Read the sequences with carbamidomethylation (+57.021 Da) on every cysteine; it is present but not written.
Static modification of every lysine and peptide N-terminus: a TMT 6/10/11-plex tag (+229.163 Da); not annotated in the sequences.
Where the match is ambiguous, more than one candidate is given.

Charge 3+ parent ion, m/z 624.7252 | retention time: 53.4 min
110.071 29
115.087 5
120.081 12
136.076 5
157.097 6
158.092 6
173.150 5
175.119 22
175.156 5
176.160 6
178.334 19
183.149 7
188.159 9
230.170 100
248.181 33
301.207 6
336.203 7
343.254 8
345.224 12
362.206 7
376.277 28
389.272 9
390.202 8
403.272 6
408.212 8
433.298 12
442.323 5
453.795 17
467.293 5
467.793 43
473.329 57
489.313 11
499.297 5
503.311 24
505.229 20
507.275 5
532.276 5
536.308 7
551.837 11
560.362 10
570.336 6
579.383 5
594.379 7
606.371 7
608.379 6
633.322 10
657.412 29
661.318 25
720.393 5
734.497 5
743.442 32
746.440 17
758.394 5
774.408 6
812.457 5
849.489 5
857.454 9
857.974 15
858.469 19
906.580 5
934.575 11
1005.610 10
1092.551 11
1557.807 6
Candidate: FKAEAPLPSPK (99%)
Mods: only the fixed ones
Chemical formula: C80[13C]12H149N16[15N]3O21
Mass error: +2.6 ppm
Explained intensity: 41%
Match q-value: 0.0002
Protein match: Neuroblast differentiation-associated protein AHNAK (AHNAK, Q09666)
Position in protein: 5102-5112
Protein's organism: Homo sapiens
Order not fixed by the main ion series: F1-K2
Identified fragments:
120.081	immonium F
230.170	tag ion
376.277	y1
403.272	b3^2+
467.793	b4^2+
473.329	y2
503.311	b5^2+
551.837	b6^2+
560.362	y3
608.379	b7^2+
657.412	y4
734.497	b2
906.580	a4
934.575	b4
1005.610	b5

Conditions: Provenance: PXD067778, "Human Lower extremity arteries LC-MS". The sample derives from Homo sapiens. Conditions of this sample: material: lower extremity artery. The proteins were cleaved with trypsin. Which instrument and fragmentation? TripleTOF 5600 and HCD.